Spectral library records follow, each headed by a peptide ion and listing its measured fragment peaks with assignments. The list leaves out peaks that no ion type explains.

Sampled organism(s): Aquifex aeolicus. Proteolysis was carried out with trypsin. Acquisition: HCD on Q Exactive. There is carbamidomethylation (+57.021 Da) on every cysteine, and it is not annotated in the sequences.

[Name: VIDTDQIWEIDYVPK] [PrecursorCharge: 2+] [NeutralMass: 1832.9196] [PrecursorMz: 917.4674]
# m/z,norm. int.,assignment
159.092,14,Imm-W
185.165,91,a2
213.160,39,b2
226.155,12,y2-H2O
244.165,100,y2
314.098,7,int DTD-H2O
328.187,23,b3
332.110,9,int DTD
343.233,19,y3
345.141,11,int TDQ
460.165,22,int DTDQ
491.251,6,int IDYV
506.297,17,y4
521.225,9,int EIDY
621.325,17,y5
654.307,11,b6-H2O
672.319,28,b6
734.410,15,y6
785.399,16,b7
863.453,22,y7
1049.531,67,y8
1162.612,21,y9
1273.645,6,y10-NH3
1290.671,12,y10
1405.696,14,y11
1506.735,10,y12
1621.774,25,y13
Probability correct: 0.99

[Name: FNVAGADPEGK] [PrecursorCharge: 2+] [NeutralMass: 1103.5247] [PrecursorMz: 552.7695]
# m/z,norm. int.,assignment
186.123,9,y2-H2O
187.107,6,y2-NH3
204.134,16,y2
234.124,10,a2
245.092,16,b2-NH3
262.118,100,b2
285.155,3,int NVA
315.131,4,int AGAD
333.176,11,y3
342.179,3,int NVAG
361.186,19,b3
412.220,6,y4-H2O
430.229,80,y4
545.257,9,y5
616.292,5,y6
673.314,49,y7
744.352,58,y8
843.420,27,y9
957.467,4,y10
Probability correct: 0.99